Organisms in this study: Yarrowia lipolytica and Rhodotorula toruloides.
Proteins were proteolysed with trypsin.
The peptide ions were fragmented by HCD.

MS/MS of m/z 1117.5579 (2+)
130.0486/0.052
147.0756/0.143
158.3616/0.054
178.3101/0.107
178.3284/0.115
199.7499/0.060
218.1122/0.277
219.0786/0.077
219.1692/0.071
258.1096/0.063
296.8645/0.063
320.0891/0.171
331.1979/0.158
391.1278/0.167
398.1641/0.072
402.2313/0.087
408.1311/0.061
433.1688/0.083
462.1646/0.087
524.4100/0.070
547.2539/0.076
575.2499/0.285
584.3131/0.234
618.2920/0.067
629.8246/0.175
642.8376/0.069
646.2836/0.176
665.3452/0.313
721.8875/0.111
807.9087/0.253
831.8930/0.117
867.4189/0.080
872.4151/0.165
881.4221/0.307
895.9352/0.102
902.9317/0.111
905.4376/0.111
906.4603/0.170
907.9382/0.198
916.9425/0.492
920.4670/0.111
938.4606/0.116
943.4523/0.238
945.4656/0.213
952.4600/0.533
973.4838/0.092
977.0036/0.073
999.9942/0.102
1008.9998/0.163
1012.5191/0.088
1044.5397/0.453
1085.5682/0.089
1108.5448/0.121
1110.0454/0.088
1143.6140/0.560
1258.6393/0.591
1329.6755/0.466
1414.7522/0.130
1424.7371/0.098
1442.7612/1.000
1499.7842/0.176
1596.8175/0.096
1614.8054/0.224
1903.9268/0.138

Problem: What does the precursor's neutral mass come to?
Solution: First m/z − 1.00728, then × 2: 2233.101 Da.

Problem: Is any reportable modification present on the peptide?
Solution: Yes - oxidation on M17.

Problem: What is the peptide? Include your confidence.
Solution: EGAVARPTYVVDALGDM(ox)AALAQ [confident]

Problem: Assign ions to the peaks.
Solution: 130.05: y1-17; 147.08: y1; 218.11: y2; 219.08: internal-M(ox)A; 258.11: b3; 320.09: internal-GDM(ox); 331.20: y3; 391.13: internal-GDM(ox)A; 402.23: y4; 584.31: b6; 629.82: b12^2; 665.35: b13^2; 721.89: b14^2; 807.91: b16^2; 872.42: b17-18^2; 881.42: b17^2; 905.44: y9; 907.94: b18-18^2; 916.94: b18^2; 943.45: b19-18^2; 945.47: b9; 952.46: b19^2; 999.99: b20-18^2; 1009.00: b20^2; 1044.54: b10; 1108.54: prec-18^2; 1143.61: b11; 1258.64: b12; 1329.68: b13; 1424.74: b14-18; 1442.76: b14; 1499.78: b15; 1596.82: b16-18; 1614.81: b16; 1903.93: b19